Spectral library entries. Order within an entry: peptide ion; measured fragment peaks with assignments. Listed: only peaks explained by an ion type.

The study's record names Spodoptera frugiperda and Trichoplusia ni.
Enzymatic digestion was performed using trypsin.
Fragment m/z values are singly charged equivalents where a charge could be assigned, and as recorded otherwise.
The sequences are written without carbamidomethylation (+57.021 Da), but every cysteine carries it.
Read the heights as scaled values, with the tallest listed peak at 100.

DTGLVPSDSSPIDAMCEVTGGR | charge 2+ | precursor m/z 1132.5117
1778.767  100 "y17"
1305.591  54 "y12"
387.188  50 "b4"
274.103  48 "b3"
256.093  40 "b3-H2O"
980.427  39 "y9"
359.192  32 "a4"
1479.659  19 "y14"
1095.454  13 "y10"
1392.623  12 "y13"
390.210  11 "y4"
300.120  10 "internal PSD"
486.255  9 "b5"
778.351  9 "y7"
909.392  8 "y8"
458.263  7 "a5"
272.159  7 "internal TGL"
217.082  7 "b2"
1594.692  6 "y15"
289.162  6 "y3"
185.092  5 "internal PS"
175.119  5 "y1"
489.279  5 "y5"
199.071  5 "b2-H2O"
474.184  4 "internal PSDSS"
157.097  4 "internal PS-CO"
1761.746  4 "y17-NH3"
143.118  4 "internal GL-CO"
618.319  4 "y6"
171.113  4 "internal GL"
387.150  3 "internal PSDS"
282.109  3 "internal PSD-H2O"
468.245  3 "b5-H2O"
369.177  3 "b4-H2O"
201.123  3 "internal VT"
183.150  3 "internal PI-CO"
270.181  2 "internal GLV"
1760.764  2 "y17-H2O"
326.170  2 "internal PID"
1208.540  2 "y11"
211.143  1 "internal PI"
232.141  1 "y2"
1681.700  1 "y16"
189.087  1 "a2"
203.067  1 "internal SD"
1877.839  1 "y18"
159.076  1 "internal TG"
229.119  1 "internal ID"
385.209  1 "internal SSPI"
Assignment confidence: 99%

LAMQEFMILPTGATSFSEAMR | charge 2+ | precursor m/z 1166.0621
1254.578  100 "y12"
1367.660  41 "y13"
1480.735  19 "y14"
175.119  9 "y1"
389.148  9 "internal MQE"
1236.565  8 "y12-H2O"
260.106  8 "internal MQ"
258.108  7 "internal QE"
1611.798  7 "y15"
120.081  6 "F immonium"
405.176  5 "internal QEF"
573.270  5 "b5"
851.377  5 "b7"
377.196  5 "y3"
720.342  5 "b6"
928.420  4 "y8"
185.129  4 "b2"
277.117  4 "internal EF"
536.214  3 "internal MQEF"
1758.857  3 "y16"
1056.474  3 "y10"
593.270  3 "y5"
331.142  3 "internal AMQ"
408.158  3 "internal EFM"
703.313  3 "b6-NH3"
444.229  2 "b4"
211.144  2 "internal LP"
392.200  2 "internal FMI"
460.186  2 "internal AMQE"
827.372  2 "y7"
316.168  2 "b3"
183.149  2 "internal LP-CO"
521.242  2 "internal EFMI"
1349.661  2 "y13-H2O"
203.085  2 "internal AM"
999.460  1 "y9"
Assignment confidence: 99%